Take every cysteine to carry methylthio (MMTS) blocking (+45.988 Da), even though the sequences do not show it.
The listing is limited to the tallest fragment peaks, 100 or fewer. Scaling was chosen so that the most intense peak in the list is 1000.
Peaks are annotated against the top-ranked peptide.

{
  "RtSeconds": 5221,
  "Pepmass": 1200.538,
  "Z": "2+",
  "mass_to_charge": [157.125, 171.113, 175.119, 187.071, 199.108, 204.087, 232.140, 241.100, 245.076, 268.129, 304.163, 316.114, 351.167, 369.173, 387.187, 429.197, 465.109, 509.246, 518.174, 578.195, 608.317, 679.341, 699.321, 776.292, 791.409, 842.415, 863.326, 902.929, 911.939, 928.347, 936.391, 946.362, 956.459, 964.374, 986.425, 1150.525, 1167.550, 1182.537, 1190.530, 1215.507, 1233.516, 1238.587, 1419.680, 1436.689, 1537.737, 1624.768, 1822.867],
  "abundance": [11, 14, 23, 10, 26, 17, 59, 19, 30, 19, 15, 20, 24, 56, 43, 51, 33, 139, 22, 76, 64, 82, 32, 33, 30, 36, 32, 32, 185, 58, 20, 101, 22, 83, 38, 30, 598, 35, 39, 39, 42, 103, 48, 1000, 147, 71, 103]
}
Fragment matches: int(AV) = 171.113, y1 = 175.119, int(AD) = 187.071, int(PT) = 199.108, y2 = 232.140, int(DQ[Deamidated]) = 245.076, int(ADQ[Deamidated]) = 316.114, int(PTST) = 387.187, b4 = 429.197, int(ADQ[Deamidated]C) = 465.109, y4 = 509.246, b5 = 578.195, y5 = 608.317, b7 = 776.292, y7 = 842.415, b8 = 863.326, y17-H2O++ = 902.929, y17++ = 911.939, b9-H2O = 946.362, y8 = 956.459, b9 = 964.374, y10-NH3 = 1150.525, y10 = 1167.550, b12-H2O = 1215.507, b12 = 1233.516, y11 = 1238.587, y13 = 1436.689, y14 = 1537.737, y15 = 1624.768, y17 = 1822.867
Likeliest peptide: LADQ[Deamidated]CPTSTPTAPNNYAVNYGR [very likely, 95%]
Theoretical neutral mass: 2399.0522 Da
Intensity explained: 85%
Bond coverage: 13 of 21
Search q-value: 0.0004
Order not fixed by the main ion series: L1-Q4, P6-T7, P10-T11, P13-N14, Y16-A17, N19-Y20

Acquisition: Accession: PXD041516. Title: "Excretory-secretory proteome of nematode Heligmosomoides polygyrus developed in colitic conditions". The sample derives from Heligmosomoides polygyrus bakeri. The study compares the excretory-secretory proteins of Heligmosomoides polygyrus bakeri fourth-stage larvae, males and females, that developed in mice with dextran sulphate sodium-induced colitis or in untreated control mice. Larvae were collected six days after infection, cultured by sex, and their secreted proteins identified by LC-MS/MS. Recorded for this sample: material: excretory-secretory products; time: L4 stage (6 days post infection). Digested with trypsin. Measurements were performed with LTQ Orbitrap Elite as the instrument.